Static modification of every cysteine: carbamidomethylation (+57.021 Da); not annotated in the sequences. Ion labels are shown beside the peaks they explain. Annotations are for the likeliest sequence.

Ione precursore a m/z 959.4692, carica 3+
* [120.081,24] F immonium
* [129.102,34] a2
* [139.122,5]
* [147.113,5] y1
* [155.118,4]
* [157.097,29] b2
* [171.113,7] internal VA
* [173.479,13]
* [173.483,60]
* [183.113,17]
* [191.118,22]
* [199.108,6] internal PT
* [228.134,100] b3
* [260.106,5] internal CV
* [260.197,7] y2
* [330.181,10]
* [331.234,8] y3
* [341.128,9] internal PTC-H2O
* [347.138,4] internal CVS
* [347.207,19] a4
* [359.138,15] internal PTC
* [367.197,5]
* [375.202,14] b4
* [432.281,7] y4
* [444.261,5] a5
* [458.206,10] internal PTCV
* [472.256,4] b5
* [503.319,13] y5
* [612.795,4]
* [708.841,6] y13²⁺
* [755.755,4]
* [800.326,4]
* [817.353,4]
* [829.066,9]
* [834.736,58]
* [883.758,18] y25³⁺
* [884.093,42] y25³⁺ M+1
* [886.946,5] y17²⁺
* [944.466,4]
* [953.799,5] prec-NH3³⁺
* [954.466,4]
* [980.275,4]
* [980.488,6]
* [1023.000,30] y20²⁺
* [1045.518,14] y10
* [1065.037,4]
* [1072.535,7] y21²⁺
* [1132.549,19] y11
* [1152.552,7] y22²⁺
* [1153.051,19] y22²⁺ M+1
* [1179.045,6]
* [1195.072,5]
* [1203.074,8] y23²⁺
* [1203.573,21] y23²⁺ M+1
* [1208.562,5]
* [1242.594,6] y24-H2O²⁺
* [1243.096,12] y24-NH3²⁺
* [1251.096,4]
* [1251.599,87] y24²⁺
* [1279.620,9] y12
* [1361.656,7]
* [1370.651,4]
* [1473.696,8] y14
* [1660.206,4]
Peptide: GVAFPTCVSANSIVGHFSPNSEDATALK [high]
Elemental formula: C125H194N34O42S
Monoisotopic mass: 2875.3811 Da
Cleavages seen: 18 of 27
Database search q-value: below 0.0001
Source protein: Peptidase M24 domain-containing protein (CHLRE_13g604650v5, A8JAW4)
Protein positions: 74-101
Observed mass: 2875.386 Da
Order not shown by the fragments: G1-V2, S9-N11, S12-V14, P19-D23

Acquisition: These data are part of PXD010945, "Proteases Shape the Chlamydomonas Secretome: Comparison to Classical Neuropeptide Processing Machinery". The sample was sourced from Chlamydomonas reinhardtii. Experimental condition: material: soluble secretome of mating gametes; extract: SDS-PAGE gel slice, tryptic digest. Digestion: trypsin. Spectra from Orbitrap Fusion, fragmentation method HCD.